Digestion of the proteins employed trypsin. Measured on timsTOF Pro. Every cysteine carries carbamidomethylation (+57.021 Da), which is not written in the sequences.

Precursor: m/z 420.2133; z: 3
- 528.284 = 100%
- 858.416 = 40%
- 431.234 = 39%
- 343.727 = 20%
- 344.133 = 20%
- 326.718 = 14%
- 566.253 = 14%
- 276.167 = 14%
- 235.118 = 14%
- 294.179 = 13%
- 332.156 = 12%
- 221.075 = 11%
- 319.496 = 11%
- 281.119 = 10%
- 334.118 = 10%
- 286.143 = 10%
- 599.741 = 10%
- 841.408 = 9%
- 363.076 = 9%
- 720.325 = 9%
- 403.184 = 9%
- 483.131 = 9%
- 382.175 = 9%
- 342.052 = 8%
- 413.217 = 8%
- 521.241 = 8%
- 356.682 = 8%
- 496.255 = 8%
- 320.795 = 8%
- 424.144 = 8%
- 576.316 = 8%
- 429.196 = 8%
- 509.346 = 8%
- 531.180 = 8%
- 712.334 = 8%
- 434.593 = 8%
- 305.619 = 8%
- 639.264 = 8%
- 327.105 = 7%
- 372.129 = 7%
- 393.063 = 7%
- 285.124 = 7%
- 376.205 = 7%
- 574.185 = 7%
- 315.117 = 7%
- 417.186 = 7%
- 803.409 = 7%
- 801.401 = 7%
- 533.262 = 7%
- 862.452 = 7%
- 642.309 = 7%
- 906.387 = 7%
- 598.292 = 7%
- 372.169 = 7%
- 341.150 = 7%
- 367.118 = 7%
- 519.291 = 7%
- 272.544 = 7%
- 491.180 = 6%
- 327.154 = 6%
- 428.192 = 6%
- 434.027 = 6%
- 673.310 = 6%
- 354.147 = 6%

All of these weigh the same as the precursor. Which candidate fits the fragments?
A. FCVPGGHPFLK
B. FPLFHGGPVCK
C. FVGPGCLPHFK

C, FVGPGCLPHFK.

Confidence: 99%
Interpreted peaks: 528.284 y(4), 858.416 y(7), 431.234 y(3), 276.167 a(3), 294.179 y(2), 372.129 internal GPGC, 801.401 y(6), 428.192 internal PGCL